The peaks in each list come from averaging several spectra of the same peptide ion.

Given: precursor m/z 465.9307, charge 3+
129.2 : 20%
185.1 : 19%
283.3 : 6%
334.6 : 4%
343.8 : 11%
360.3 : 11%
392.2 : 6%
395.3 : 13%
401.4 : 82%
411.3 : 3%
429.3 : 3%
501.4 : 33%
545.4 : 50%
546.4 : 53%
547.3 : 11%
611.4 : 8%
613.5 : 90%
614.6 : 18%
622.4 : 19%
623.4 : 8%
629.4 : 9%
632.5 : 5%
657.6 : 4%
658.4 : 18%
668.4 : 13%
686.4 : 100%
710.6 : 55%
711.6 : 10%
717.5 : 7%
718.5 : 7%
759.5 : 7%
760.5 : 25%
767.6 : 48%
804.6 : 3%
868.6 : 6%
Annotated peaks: 401.4 is y3; 613.5 is y5; 710.6 is y6; 767.6 is y7; 501.4 is y9++; 395.3 is b4; 629.4 is b6; 686.4 is b7; 343.8 is b7++; 392.2 is b8++; 611.4 is b12++; 668.4 is b7-H2O; 658.4 is a7; 868.6 is a9; 614.6 is y5 iso1; 711.6 is y6 iso1
Sequence: SHIGSM(ox)GPIVIIR
Match confidence: 99%
Mods: oxidation on M6
Bond coverage: 6 of 12

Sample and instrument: Derived from Zea mays. How were the ions fragmented? By HCD. Fragment masses are of low resolution, good to about 0.5 m/z.